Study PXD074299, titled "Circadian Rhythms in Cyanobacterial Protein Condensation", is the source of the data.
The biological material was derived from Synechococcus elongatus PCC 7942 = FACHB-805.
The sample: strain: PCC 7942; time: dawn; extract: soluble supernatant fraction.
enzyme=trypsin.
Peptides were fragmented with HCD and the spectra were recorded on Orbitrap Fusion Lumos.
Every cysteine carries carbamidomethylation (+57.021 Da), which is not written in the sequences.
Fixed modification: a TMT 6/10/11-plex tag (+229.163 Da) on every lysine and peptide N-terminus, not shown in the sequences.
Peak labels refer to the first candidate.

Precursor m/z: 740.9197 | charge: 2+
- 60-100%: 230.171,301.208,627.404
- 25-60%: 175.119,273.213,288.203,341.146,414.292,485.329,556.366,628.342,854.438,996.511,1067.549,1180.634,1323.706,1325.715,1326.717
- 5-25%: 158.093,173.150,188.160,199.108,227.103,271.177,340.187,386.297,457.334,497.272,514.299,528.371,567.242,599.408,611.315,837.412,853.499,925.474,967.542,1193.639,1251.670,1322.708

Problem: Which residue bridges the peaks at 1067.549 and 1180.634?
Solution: A difference of 113.085 is observed; it matches leucine or isoleucine (L/I), residue mass 113.084.

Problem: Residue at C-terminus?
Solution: That is arginine (R).

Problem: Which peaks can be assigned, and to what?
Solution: 175.119 is y1 +R, 288.203 is y2 +L, 514.299 is y4 +PE, 628.342 is y5 +N, 854.438 is y7 +PE, 925.474 is y8 +A, 996.511 is y9 +A, 1067.549 is y10 +A, 1180.634 is y11 +I, 301.208 is b1 +A, 414.292 is b2 +I, 485.329 is b3 +A, 556.366 is b4 +A, 627.404 is b5 +A, 853.499 is b7 +PE, 967.542 is b8 +N, 1193.639 is b10 +PE, 158.093 is y1-NH3, 271.177 is y2-NH3, 497.272 is y4-NH3, 611.315 is y5-NH3, 837.412 is y7-NH3, 273.213 is a1, 386.297 is a2, 457.334 is a3, 528.371 is a4, 599.408 is a5, 199.108 is PE-CO internal, 227.103 is PE internal, 340.187 is PEL internal, 341.146 is PEN internal, 567.242 is PENPE internal, 230.171 is tag ion

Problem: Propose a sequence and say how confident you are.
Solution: AIAAAPENPELR
Match probability: 99%

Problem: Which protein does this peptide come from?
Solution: TPR repeat (Synpcc7942_0561, Q31QS6), residues 235 to 246; the same sequence is also encoded elsewhere (other genes: 1).

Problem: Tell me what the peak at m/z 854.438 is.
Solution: m/z 854.438 is assigned as y7, that is, the last 7 residues (PENPELR), charge 1+.

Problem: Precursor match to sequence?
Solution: With a calculated m/z of 740.9197, the error comes to 0.0 ppm.

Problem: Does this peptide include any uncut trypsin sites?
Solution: Missed sites: 0.